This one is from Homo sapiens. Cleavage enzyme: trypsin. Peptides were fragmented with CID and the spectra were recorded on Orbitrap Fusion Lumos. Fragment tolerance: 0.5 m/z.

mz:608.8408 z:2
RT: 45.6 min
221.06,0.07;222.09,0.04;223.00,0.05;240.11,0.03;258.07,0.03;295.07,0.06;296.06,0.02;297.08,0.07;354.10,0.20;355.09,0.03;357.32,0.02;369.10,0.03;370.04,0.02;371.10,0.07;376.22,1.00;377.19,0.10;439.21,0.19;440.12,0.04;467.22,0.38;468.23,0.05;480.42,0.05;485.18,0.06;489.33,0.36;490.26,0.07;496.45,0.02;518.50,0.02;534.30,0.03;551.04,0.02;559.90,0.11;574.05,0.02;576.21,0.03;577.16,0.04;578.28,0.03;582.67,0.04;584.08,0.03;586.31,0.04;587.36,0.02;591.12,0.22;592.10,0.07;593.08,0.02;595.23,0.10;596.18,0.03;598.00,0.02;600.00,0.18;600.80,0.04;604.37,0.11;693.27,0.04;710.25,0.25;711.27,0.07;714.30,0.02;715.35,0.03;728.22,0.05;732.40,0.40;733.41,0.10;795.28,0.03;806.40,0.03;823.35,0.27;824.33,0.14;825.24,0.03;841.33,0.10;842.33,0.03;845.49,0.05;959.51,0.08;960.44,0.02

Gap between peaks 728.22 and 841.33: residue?
The spacing comes out at 113.11. That corresponds to leucine or isoleucine (L/I), residue mass 113.08.

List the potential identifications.
EQNLQDIK[TMT6plex] (confidence 0.99)

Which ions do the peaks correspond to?
376.22 = y1, 732.40 = y4, 467.22 = b4-H2O, 489.33 = y2, 823.35 = b7-H2O, 710.25 = b6-H2O, 354.10 = b3-H2O, 600.00 = parent-H2O^2, 604.37 = y3, 733.41 = y4 M+1, 841.33 = b7, 595.23 = b5-H2O, 377.19 = y1 M+1, 959.51 = y6, 490.26 = y2 M+1, 485.18 = b4, 728.22 = b6, 845.49 = y5, 586.31 = y3-H2O, 715.35 = y4-NH3, 258.07 = b2, 842.33 = b7 M+1, 240.11 = b2-H2O, 960.44 = y6 M+1, 714.30 = y4-H2O

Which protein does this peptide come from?
Alpha-adducin (ADD1, P35611), residues 508 to 515.

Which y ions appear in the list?
y1, y2, y3, y4, y5 and y6.

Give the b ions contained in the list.
b2, b4, b6 and b7.

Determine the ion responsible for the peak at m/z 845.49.
It is y5 at m/z 845.49: the last 5 residues (LQDIK), charge 1+.